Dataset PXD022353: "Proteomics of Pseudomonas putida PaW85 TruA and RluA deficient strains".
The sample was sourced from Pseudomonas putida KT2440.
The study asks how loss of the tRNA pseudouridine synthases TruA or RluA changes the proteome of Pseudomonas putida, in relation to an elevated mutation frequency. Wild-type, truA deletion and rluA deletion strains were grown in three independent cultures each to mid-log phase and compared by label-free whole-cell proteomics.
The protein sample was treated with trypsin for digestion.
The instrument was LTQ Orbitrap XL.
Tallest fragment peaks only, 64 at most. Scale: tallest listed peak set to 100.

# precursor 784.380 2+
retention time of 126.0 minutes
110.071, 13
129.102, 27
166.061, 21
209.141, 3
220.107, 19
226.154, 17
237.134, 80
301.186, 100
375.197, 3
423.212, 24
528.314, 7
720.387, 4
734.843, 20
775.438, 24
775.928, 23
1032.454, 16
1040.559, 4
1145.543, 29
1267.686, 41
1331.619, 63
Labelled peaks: H immonium = 110.071; a2 = 209.141; b2 = 237.134; y3 = 375.197; b3 = 423.212; y12(2+) = 734.843; y9 = 1032.454; y10 = 1145.543; y11 = 1331.619
Putative IDs:
* VHWLDEGQLDAER (90%)
Chemical formula: C68H102N20O23; Monoisotopic mass: 1566.7427 Da; Share of listed intensity explained: 47%; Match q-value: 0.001; Protein: Nuclease SbcCD subunit D (sbcD, Q88LB0); Protein's organism: Pseudomonas putida; Neutral mass: 1566.745 Da; Stretches of unproven order: D5-D10, A11-R13
Likely interfering peptide: KPTGTLVLDDLNPGK, 2+, precursor 784.44. Ions: b2 = 226.154; y3 = 301.186; y5 = 528.314; b10 = 1040.559; b12 = 1267.686